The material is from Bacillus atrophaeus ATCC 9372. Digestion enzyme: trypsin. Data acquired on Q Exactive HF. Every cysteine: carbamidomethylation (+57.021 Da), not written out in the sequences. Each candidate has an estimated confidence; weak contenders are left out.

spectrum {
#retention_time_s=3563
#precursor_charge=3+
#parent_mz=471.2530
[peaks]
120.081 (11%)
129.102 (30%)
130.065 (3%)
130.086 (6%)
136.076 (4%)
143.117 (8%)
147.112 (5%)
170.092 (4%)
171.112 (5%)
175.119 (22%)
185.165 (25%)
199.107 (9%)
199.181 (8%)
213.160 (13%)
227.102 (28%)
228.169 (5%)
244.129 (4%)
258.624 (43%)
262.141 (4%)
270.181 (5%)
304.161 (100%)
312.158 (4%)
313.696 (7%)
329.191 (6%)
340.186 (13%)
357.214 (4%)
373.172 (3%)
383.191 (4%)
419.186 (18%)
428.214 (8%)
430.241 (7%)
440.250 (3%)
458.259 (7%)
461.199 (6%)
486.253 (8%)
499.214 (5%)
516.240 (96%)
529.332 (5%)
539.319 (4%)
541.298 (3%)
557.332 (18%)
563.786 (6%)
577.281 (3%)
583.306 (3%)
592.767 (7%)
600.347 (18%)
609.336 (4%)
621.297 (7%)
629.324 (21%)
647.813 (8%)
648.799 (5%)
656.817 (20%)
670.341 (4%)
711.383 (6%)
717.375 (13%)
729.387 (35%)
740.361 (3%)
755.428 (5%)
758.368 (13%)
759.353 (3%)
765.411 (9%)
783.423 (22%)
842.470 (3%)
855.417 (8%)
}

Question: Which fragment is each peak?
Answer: y1 at 175.119; int PE-CO at 199.107; int PE at 227.102; b2 at 228.169; y4++ at 258.624; y2 at 304.161; b3-NH3 at 340.186; b3 at 357.214; y3 at 419.186; y7++ at 428.214; b8-NH3++ at 440.250; int KESI at 458.259; y4-NH3 at 499.214; y4 at 516.240; a5 at 529.332; b5-H2O at 539.319; b5 at 557.332; y5 at 629.324; y6-H2O at 740.361; a7 at 755.428; y6 at 758.368; b7-H2O at 765.411; b7 at 783.423; y7 at 855.417

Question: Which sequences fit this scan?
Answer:
* VKESIPELPDER: 0.98

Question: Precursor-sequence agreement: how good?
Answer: Computed m/z 471.2524, giving +1.2 ppm error.

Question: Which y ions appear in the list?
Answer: y1, y2, y3, y4, y5, y6 and y7.

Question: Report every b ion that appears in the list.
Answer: b2, b3, b5 and b7.

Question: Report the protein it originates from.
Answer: Aspartyl/glutamyl-tRNA(Asn/Gln) amidotransferase subunit B (gatB, A0ABM5LTF7), residues 289 to 300.